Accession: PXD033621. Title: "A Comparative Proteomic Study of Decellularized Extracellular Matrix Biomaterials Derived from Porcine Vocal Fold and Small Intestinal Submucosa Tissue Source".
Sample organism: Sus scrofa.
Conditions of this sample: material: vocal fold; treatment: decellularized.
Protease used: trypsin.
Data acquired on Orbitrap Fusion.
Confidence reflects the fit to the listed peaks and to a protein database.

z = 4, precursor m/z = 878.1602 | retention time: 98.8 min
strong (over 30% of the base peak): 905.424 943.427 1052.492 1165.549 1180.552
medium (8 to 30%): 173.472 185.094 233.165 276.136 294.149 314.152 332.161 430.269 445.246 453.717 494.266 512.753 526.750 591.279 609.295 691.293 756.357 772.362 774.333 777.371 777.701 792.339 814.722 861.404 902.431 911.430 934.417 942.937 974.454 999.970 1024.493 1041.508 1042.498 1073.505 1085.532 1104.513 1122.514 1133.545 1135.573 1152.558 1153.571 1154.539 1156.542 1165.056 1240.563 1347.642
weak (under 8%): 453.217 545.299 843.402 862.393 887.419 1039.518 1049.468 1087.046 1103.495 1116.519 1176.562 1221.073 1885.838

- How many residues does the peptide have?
  Residue count: 30.

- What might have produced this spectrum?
  FRC(+58.01)PETLFQPSFIGMESAGIHETTYN(+0.98)SIM(+15.99)K
Probability correct: 99%

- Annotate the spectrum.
  294.15 (y2); 494.27 (y4); 609.30 (y5); 772.36 (y6); 974.45 (y8); 1103.50 (y9); 1240.56 (y10); 1885.84 (y17); 943.43 (y17^2+); 999.97 (y18^2+); 1073.51 (y19^2+); 1165.55 (y21^2+); 777.37 (y21^3+); 691.29 (b5); 792.34 (b6); 905.42 (b7); 453.22 (b7^2+); 1052.49 (b8); 526.75 (b8^2+); 1180.55 (b9); 756.36 (b12^2+); 430.27 (y4-CH4SO); 545.30 (y5-CH4SO); 591.28 (y5-H2O); 1176.56 (y10-CH4SO); 911.43 (y17-CH4SO^2+); 934.42 (y17-H2O^2+); 1041.51 (y19-CH4SO^2+); 1133.55 (y21-CH4SO^2+); 1156.54 (y21-H2O^2+); 1221.07 (y22-NH3^2+); 774.33 (b6-H2O); 887.42 (b7-H2O); 1024.49 (a8); 1152.56 (a9); 185.09 (internal PS); 276.14 (internal FQ); 314.15 (internal PSF-H2O); 332.16 (internal PSF); 445.25 (internal PSFI); 777.70 (y21^3+ iso1); 1153.57 (a9 iso1)

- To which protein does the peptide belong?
  Actin, alpha skeletal muscle (ACTA1, P68137), residues 257 to 286; number of other genes with the same peptide: 15.

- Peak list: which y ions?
  y2, y4, y5, y6, y8, y9, y10, y17, y18, y19 and y21.

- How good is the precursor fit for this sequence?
  Since the calculated m/z is 878.1570, the error works out to +3.6 ppm.

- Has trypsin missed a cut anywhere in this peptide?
  Cleavage did not occur after R2; the total is 1.